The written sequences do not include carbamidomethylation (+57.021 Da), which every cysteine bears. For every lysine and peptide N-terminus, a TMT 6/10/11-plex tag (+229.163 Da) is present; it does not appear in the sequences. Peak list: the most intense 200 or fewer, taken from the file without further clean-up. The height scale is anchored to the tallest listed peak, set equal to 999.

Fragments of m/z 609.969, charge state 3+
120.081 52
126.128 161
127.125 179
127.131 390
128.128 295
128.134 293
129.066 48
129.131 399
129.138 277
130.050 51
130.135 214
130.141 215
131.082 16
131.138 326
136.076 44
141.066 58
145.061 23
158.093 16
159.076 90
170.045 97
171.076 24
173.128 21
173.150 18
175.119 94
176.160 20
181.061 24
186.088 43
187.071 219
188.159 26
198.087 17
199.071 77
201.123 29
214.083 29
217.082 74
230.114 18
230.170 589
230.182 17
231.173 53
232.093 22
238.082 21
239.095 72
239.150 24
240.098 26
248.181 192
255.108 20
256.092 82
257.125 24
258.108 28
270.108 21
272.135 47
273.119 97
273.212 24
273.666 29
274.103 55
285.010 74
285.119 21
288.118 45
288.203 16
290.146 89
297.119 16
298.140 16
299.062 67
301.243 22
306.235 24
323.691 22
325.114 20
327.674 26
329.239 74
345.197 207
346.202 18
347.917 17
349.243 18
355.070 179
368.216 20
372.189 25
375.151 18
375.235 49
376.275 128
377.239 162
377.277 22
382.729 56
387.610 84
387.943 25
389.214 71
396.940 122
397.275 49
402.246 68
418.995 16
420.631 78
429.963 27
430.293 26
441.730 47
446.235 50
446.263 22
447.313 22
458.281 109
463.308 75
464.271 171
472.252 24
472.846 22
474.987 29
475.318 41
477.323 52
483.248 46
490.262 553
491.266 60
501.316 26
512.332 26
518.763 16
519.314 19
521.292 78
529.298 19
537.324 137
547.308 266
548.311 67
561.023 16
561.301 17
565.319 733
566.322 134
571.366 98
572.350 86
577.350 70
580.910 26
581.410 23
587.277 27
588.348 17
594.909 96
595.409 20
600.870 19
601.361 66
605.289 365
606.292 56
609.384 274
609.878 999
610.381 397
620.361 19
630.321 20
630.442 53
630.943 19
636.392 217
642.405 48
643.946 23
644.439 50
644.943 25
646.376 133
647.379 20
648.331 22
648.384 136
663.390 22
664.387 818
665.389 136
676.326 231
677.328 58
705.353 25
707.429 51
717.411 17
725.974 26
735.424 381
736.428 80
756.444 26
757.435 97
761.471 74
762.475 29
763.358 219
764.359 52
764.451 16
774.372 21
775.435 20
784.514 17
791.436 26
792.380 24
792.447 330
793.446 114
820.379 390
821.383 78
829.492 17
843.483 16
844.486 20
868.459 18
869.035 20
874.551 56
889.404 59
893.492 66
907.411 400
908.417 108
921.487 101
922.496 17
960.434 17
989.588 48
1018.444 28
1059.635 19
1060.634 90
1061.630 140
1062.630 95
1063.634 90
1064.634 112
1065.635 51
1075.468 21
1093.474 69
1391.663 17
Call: FSTVAGESGSADTVRD - 0.99
Modifications: only the fixed ones
Chemical formula: C73[13C]4H123N20[15N]O30
Explained intensity: 63%
Bond coverage: 14 of 15
Cleavage: one end was not made by the enzyme
Residues the ladder does not order: R15-D16
Labelled peaks: 120.081 Imm-F | 126.128 reporter ion | 127.125 reporter ion | 127.131 reporter ion | 128.128 reporter ion | 128.134 reporter ion | 129.066 int AG | 129.131 reporter ion | 129.138 reporter ion | 130.135 reporter ion | 130.141 reporter ion | 131.082 int SA-CO | 131.138 reporter ion | 141.066 int SA-H2O | 145.061 int SG | 159.076 int SA | 173.128 int TV-CO | 187.071 int GE | 199.071 int ES-H2O | 201.123 int TV | 214.083 int SGS-H2O | 217.082 int ES | 230.170 whole tag | 231.173 whole tag isotope | 232.093 int SGS | 240.098 int AGE-H2O | 256.092 int GES-H2O | 258.108 int AGE | 270.108 int ADT-H2O | 272.135 y2-H2O | 273.119 y2-NH3 | 274.103 int GES | 288.118 int ADT | 290.146 y2 | 349.243 a1 | 372.189 y3-NH3 | 375.151 int SADT | 377.239 b1 | 389.214 y3 | 446.263 b2-H2O | 464.271 b2 | 472.252 y4-H2O | 490.262 y4 | 491.266 y4 isotope | 537.324 a3 | 547.308 b3-H2O | 548.311 b3-H2O isotope | 565.319 b3 | 566.322 b3 isotope | 587.277 y5-H2O | 605.289 y5 | 606.292 y5 isotope | 636.392 a4 | 646.376 b4-H2O | 647.379 b4-H2O isotope | 664.387 b4 | 665.389 b4 isotope | 676.326 y6 | 677.328 y6 isotope | 707.429 a5 | 717.411 b5-H2O | 735.424 b5 | 736.428 b5 isotope | 763.358 y7 | 764.359 y7 isotope | 764.451 a6 | 792.447 b6 | 793.446 b6 isotope | 820.379 y8 | 821.383 y8 isotope | 889.404 y9-H2O | 893.492 a7 | 907.411 y9 | 908.417 y9 isotope | 921.487 b7 | 922.496 b7 isotope | 1018.444 y10-H2O | 1075.468 y11-H2O | 1093.474 y11

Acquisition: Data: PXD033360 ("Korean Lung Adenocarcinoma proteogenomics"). Sample source (organism): Homo sapiens. Conditions of this sample: material: lung tissue; clinical group: never-smoker lung adenocarcinoma without EGFR or ALK alteration; extract: tryptic peptides, high-pH reversed-phase fraction, global proteome; fraction: 7. Proteins were subjected to digestion with trypsin. Spectra were recorded on Q Exactive using HCD fragmentation.